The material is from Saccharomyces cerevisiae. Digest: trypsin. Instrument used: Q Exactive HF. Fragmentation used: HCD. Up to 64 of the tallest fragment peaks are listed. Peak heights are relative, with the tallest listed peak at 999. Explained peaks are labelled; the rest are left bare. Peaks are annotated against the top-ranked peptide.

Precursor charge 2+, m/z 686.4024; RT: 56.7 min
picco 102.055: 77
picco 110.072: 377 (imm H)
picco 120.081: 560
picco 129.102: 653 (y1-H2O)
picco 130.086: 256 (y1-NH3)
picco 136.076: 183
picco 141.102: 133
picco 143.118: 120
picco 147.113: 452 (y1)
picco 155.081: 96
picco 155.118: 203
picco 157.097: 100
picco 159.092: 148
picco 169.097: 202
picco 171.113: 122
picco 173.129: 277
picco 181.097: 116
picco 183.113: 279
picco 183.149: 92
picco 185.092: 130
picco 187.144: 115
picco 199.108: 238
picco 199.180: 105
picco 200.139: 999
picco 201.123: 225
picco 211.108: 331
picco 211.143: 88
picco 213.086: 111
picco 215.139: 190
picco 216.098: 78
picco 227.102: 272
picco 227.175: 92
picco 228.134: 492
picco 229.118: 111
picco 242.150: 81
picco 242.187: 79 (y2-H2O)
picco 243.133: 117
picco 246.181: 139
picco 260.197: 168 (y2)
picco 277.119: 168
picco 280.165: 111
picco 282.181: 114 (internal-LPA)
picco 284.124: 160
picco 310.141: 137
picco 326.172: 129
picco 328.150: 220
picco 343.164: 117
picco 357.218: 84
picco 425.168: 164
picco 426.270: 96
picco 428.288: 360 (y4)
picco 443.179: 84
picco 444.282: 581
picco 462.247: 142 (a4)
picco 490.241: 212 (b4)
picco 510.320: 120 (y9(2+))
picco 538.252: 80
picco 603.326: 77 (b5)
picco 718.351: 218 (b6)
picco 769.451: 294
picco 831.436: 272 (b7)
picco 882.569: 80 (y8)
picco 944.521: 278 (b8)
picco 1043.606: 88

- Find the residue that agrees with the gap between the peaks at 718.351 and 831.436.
  The residue mass of leucine or isoleucine (L/I) is 113.084, which matches the gap of 113.085.

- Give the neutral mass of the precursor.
  M = (m/z − 1.00728) × 2 = 1370.790 Da.

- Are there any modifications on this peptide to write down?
  Yes. Modification entry: cyclisation to pyroglutamate on the N-terminus.

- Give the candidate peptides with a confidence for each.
  [Gln->pyro-Glu]-QQLHLDLLPAIK
Probability: 99%

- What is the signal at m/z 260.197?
  m/z 260.197 is assigned as y2, that is, the last 2 residues (IK), charge 1+.

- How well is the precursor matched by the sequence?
  Compared with the calculated m/z (686.4034), the error amounts to -1.4 ppm.

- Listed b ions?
  b4, b5, b6, b7 and b8.